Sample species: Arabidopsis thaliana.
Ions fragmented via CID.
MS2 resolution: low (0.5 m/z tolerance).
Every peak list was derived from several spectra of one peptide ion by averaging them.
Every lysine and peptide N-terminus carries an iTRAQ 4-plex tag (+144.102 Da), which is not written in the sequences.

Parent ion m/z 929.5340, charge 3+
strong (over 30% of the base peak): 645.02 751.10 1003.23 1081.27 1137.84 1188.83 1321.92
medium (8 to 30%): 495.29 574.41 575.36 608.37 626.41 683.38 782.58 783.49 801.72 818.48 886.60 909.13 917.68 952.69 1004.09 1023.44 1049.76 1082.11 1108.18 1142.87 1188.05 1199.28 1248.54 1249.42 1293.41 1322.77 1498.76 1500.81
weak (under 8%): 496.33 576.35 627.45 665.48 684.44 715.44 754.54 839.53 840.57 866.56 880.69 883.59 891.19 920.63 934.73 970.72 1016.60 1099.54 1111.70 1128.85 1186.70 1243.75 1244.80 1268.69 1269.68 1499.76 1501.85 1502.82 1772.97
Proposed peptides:
* GPITIGVTSGASTPDKVVEDALVK (confident)
Chemical formula: C115[13C]9H212N29[15N]3O39; Calculated mass: 2785.5802 Da; Matched intensity: 76%; Cleavages seen: 21 of 23; Order not shown by the fragments: A11-S12, P14-D15
Fragment matches:
- b4-H2O+, 495.29
- b4-H2O+ M+1, 496.33
- y4+, 574.41
- y4+ M+1, 575.36
- b5-H2O+, 608.37
- b5+, 626.41
- b5+ M+1, 627.45
- y9++, 645.02
- b6-H2O+, 665.48
- b6+, 683.38
- b6+ M+1, 684.44
- y11++, 751.10
- a7+, 754.54
- b7+, 782.58
- b7+ M+1, 783.49
- y12++, 801.72
- y6+, 818.48
- y14++, 880.69
- b8+, 883.59
- y15++, 909.13
- y7+, 917.68
- y16++, 952.69
- b9+, 970.72
- y17++, 1003.23
- y8+, 1016.60
- b19++, 1049.76
- y19++, 1081.27
- y20-H2O++, 1128.85
- y20++, 1137.84
- b21++, 1142.87
- y21++, 1188.05
- b22++, 1199.28
- y22++, 1244.80
- b23++, 1248.54
- b13-H2O+, 1268.69
- b13-H2O+ M+1, 1269.68
- y23++, 1293.41
- b15+, 1498.76
- b15+ M+1, 1499.76
- y11+, 1500.81
- y11+ M+1, 1501.85